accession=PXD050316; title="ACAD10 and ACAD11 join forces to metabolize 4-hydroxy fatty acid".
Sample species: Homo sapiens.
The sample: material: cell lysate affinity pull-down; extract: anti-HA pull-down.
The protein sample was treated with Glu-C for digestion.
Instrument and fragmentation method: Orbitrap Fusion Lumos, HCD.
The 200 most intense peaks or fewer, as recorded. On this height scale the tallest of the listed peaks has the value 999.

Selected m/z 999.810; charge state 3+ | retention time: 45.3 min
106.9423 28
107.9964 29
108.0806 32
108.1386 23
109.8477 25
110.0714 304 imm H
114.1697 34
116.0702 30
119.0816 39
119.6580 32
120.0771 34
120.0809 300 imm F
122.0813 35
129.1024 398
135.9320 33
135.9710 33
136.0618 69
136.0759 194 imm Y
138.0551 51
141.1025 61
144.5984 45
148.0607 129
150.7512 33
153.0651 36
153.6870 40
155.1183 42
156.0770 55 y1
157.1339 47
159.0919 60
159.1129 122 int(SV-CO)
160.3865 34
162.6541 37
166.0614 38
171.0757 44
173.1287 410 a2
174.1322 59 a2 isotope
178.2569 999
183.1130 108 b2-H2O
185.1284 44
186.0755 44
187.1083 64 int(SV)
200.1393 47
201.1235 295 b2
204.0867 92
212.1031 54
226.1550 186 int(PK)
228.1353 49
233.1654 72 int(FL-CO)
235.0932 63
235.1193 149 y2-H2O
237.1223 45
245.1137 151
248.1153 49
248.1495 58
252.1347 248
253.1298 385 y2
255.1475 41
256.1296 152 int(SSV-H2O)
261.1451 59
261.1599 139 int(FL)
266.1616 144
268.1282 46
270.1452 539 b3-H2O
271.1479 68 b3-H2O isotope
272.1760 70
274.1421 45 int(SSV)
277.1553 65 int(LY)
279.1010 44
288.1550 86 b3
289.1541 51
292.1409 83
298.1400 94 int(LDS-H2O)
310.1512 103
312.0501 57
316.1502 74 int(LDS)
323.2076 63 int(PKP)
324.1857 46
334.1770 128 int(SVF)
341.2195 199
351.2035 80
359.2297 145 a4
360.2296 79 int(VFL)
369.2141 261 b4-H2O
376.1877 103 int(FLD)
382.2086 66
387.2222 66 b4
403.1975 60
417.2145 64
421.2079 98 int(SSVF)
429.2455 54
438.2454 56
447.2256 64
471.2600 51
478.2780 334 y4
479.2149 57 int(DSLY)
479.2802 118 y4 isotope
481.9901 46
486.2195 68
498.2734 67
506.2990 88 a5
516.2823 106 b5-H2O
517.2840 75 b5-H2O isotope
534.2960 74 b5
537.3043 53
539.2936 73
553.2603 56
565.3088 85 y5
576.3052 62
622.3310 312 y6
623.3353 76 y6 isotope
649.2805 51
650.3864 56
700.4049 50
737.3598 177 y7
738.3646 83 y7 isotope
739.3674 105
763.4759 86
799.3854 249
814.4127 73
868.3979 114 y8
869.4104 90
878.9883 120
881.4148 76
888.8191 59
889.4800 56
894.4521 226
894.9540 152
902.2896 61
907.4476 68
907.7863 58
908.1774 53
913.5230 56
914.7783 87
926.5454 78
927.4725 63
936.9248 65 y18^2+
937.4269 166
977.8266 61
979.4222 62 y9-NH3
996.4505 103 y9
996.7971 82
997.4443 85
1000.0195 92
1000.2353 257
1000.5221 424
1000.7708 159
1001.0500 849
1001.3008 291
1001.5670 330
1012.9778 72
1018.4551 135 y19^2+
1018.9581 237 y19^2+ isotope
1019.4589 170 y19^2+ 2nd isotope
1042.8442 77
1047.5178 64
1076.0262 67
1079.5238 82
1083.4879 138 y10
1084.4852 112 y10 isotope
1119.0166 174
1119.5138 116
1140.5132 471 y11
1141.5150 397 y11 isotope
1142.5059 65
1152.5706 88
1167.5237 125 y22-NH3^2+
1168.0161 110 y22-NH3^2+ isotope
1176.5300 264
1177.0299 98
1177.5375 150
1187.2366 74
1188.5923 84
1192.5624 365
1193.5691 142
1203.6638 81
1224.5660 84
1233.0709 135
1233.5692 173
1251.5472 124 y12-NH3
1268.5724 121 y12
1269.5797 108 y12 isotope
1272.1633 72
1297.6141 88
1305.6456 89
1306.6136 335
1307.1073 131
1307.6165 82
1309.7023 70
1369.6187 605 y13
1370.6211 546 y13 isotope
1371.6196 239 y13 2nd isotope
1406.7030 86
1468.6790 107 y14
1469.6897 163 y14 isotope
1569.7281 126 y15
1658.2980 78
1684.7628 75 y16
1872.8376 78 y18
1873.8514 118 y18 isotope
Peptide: LSSVFLDSLYSTDTVTQGSQMN(+0.98)GSPKPH (high)
Share of listed intensity explained: 45% | Bond coverage: 21 of 27 | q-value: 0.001 | Protein's organism: Homo sapiens | Neutral mass: 2996.408 Da